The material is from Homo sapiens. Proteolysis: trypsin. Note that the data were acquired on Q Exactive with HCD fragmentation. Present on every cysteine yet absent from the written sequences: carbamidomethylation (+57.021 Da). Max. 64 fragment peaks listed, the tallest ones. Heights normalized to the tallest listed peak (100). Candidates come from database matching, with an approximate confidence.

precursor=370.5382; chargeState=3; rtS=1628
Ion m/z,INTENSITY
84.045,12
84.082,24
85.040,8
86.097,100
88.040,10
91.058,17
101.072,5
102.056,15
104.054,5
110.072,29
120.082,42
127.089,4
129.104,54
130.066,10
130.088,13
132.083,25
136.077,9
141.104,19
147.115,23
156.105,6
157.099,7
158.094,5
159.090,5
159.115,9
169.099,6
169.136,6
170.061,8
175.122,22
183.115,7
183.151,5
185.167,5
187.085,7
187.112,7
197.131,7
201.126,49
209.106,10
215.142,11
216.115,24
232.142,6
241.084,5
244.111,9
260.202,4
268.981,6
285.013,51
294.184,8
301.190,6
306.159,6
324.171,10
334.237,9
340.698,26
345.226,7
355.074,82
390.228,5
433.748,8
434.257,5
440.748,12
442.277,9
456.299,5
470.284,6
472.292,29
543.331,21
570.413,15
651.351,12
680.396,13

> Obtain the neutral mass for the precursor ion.
Neutral mass: 1108.593 Da; formula: (m/z − 1.00728) × 3.

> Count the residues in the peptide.
10 residues.

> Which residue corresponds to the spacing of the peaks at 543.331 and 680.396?
The two peaks differ by 137.065; this matches histidine (H), residue mass 137.059.

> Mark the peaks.
86.097,imm(L/I)
110.072,imm(H)
158.094,y_1-NH3
159.090,imm(W)
175.122,y_1
216.115,a_2
244.111,b_2
306.159,internal HAP
324.171,internal SVH
340.698,y_6++
390.228,y_7++
433.748,y_8++
472.292,y_4
543.331,y_5
680.396,y_6

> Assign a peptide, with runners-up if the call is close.
GWSVHAPSLR (prob. 0.99)

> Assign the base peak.
The identity of the m/z 86.097 peak is imm(L/I): the immonium ion of leucine or isoleucine.

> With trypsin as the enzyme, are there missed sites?
No missed cleavages.

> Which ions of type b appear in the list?
b2.